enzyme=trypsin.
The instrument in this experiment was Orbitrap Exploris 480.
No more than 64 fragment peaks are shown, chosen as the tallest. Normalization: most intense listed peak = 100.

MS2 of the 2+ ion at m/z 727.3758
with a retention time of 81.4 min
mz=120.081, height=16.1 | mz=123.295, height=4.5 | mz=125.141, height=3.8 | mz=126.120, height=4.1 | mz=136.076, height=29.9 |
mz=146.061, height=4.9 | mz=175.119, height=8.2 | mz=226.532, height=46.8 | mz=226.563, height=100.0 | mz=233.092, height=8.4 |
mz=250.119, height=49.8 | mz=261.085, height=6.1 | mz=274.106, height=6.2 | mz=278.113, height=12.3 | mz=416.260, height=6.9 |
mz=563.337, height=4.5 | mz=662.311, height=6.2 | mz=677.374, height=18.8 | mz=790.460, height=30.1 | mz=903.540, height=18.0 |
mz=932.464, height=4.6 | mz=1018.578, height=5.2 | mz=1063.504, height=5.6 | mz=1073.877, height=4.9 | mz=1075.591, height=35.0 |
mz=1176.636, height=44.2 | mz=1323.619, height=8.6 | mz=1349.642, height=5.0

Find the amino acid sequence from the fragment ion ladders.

In neutral form, the 2+ precursor at m/z 727.3758 has a mass of 1452.737 Da.

The y ions, taken from the C-terminus, build up from water plus a proton (19.018):
y1 175.119: +156.101 = R
y ion 416.260: +241.141 = a gap, perhaps L/I + Q
y ion 563.337: +147.077 = F
y ion 677.374: +114.037 = N
y ion 790.460: +113.086 = L/I
y ion 903.540: +113.080 = L/I
y ion 1018.578: +115.038 = D
y ion 1075.591: +57.013 = G
y ion 1176.636: +101.045 = T
Difference between MH+ and the last y ion: 277.11 = a gap, perhaps N + Y

What the steps support is [277.11 Da]TGDLLNF[241.141 Da]R; they leave the rest open. L = Leu or Ile.

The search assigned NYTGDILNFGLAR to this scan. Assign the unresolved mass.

277.11: NY, 277.106 by calculation
241.141: GLA, 241.143 by calculation
Its calculated mass is 1452.736 Da, and the precursor gives 1452.737.

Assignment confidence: secure
Peaks accounted for: y1 (175.12); y4 (416.26); y5 (563.34); y6 (677.37); y7 (790.46); y8 (903.54); y9 (1018.58); y10 (1075.59); y11 (1176.64); b2 (278.11); b2-NH3 (261.09); a2 (250.12); int(TGD) (274.11); imm. F (120.08); imm. Y (136.08)